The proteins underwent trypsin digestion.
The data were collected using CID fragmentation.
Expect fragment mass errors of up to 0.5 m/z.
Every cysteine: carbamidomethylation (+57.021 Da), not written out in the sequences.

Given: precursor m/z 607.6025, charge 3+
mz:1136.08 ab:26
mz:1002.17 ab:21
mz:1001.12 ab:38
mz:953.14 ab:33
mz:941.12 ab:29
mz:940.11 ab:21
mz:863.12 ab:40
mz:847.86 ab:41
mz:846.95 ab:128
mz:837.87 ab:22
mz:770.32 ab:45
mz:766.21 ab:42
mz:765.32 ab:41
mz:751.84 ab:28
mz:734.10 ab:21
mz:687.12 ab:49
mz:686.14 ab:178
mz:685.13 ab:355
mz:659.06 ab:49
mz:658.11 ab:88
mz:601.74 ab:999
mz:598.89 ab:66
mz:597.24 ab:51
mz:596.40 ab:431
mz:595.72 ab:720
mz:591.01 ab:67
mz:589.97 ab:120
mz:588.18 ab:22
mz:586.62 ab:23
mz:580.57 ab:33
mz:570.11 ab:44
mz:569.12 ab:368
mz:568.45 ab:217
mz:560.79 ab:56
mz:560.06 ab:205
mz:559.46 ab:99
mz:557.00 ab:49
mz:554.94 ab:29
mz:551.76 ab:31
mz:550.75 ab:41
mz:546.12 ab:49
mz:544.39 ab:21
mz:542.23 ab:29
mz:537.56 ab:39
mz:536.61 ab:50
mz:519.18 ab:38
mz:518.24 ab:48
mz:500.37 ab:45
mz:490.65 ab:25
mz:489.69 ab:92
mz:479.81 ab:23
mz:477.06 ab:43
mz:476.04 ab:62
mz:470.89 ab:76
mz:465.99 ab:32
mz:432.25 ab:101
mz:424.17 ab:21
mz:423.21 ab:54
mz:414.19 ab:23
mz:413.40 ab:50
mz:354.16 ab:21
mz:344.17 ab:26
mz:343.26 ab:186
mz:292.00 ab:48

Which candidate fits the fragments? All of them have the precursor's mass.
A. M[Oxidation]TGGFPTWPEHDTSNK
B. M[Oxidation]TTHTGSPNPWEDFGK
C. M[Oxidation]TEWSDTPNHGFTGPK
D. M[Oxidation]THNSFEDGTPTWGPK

D fits best.

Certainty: near certain
Peak identities:
343.26 → y6²⁺
432.25 → b7²⁺
479.81 → y9²⁺
489.69 → b8²⁺
518.24 → b9²⁺
544.39 → y10²⁺
560.06 → b10-H2O²⁺ or b10-NH3²⁺
568.45 → b10²⁺
588.18 → y5
601.74 → p-H2O³⁺
685.13 → y6
686.14 → y6 iso1